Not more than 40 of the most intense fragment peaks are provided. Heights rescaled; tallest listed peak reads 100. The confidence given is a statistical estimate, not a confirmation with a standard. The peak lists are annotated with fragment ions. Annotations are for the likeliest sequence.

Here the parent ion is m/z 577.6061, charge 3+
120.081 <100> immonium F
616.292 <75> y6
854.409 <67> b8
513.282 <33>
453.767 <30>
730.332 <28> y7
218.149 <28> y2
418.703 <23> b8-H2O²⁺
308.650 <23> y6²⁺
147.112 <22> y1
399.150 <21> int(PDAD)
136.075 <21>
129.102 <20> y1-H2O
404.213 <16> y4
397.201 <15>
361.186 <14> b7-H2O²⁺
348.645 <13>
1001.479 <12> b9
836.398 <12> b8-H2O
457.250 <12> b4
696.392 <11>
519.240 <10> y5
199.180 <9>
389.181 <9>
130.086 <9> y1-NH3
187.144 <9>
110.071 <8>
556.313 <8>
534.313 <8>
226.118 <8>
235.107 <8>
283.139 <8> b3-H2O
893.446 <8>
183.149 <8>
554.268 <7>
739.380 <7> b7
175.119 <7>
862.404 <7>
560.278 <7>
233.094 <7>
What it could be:
1. [Carbamyl]-GTVRPANDFNPDADAK: 99%
Chemical formula: C72H111N23O27 | Theoretical neutral mass: 1729.8020 Da | Precursor error: -3.2 ppm | Intensity explained: 68% | Cleavages seen: 9 of 15 | Protein: Annexin A6 (ANXA6, P08133) | Species: Homo sapiens | Measured neutral mass: 1729.796 Da | Order not fixed by the main ion series: G1-R4, P5-N7, A13-D14

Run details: The sample was obtained from Homo sapiens. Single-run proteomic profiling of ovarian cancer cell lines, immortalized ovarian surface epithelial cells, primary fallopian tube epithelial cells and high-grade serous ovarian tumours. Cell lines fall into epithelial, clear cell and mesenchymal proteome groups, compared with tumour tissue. The sample: material: cell line; strain: 59M. The peptides result from digestion with trypsin. Fragmentation: HCD.